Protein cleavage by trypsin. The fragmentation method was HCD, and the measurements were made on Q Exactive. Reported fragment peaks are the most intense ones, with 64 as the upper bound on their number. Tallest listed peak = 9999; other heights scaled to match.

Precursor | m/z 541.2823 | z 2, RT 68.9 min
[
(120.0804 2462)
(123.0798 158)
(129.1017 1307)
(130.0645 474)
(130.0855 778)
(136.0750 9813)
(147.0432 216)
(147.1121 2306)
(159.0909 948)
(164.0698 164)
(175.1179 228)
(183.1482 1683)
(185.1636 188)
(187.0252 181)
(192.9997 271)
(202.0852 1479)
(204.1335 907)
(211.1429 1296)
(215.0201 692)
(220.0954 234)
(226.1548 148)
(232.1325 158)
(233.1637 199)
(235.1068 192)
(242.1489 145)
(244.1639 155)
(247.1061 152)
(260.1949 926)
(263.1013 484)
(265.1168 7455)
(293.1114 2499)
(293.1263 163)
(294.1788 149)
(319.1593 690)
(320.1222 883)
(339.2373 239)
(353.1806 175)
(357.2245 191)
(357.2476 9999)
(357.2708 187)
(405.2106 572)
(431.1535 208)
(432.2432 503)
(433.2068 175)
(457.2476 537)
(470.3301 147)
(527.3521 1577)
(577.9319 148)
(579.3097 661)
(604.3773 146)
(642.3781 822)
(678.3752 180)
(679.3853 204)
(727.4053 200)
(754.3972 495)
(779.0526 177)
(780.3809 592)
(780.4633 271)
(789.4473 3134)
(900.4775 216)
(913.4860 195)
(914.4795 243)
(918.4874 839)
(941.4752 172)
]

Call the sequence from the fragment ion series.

From precursor m/z 541.2823 and charge 2+, the neutral mass comes to 1080.550 Da.

y series read C-terminus first; origin at water plus a proton (19.018):
y1 147.1121: +128.0943 = K
y2 260.1949: +113.0828 = L/I
y3 357.2476: +97.0527 = P
y4 470.3301: +113.0825 = L/I
y5 527.3521: +57.0220 = G
y6 642.3781: +115.0260 = maybe D
y7 789.4473: +147.0692 = F
y8 918.4874: +129.0401 = E
From the end of the y ladder to the whole peptide (MH+): 163.07 = Y

Sequence with mass gaps: YEF[115.0260 Da]GLPLK. L = Leu or Ile.

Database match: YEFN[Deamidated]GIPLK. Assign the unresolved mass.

N[Deamidated] accounts for the 115.0260 gap (calc. 115.027).
Total: 1080.549 Da calculated, 1080.550 Da from the precursor.

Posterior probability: 0.99
Fragment matches: 120.08 is imm. F, 129.10 is y1-H2O, 130.09 is y1-NH3, 136.08 is imm. Y, 147.11 is y1, 183.15 is int IP-CO, 211.14 is int IP, 235.11 is int FN[Deamidated]-CO, 260.19 is y2, 263.10 is int FN[Deamidated], 265.12 is a2, 293.11 is b2, 320.12 is int FN[Deamidated]G, 339.24 is y3-H2O, 357.25 is y3, 433.21 is int FN[Deamidated]GI, 470.33 is y4, 527.35 is y5, 642.38 is y6, 789.45 is y7, 900.48 is y8-H2O, 918.49 is y8